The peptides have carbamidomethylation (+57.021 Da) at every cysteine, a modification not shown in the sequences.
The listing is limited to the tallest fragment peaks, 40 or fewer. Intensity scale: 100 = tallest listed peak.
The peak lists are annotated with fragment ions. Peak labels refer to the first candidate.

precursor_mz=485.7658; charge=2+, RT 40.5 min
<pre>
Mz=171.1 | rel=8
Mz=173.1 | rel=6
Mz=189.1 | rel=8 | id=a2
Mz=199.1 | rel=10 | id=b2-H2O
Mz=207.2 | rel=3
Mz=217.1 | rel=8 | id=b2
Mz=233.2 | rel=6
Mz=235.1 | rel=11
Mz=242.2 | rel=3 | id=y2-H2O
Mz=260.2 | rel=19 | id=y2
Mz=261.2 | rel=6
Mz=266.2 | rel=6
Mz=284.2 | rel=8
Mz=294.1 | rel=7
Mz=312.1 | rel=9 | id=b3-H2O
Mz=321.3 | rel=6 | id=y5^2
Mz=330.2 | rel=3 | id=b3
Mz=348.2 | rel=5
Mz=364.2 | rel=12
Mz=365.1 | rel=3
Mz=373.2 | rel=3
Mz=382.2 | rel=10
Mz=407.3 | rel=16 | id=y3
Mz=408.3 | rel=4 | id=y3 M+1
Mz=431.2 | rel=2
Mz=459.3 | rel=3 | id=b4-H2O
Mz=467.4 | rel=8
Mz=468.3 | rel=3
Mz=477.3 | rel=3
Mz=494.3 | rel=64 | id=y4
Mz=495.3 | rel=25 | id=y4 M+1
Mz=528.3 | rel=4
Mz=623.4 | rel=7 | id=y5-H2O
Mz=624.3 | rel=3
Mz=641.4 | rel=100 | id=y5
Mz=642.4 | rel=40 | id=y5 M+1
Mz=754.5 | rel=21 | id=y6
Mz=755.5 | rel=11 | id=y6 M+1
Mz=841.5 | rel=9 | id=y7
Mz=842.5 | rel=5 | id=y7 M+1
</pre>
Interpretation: ESIFSFLK - 0.99
Modifications: none
Formula: C47H71N9O13
Calculated mass: 969.5171 Da
Error: -0.1 ppm
Measured neutral mass: 969.517 Da
Residues the ladder does not order: L7-K8

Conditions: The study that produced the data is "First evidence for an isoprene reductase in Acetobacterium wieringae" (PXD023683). Proteolytic enzyme: trypsin. The instrument was Orbitrap Fusion Lumos, and the fragmentation method was HCD. Expect fragment mass errors of up to 0.5 m/z.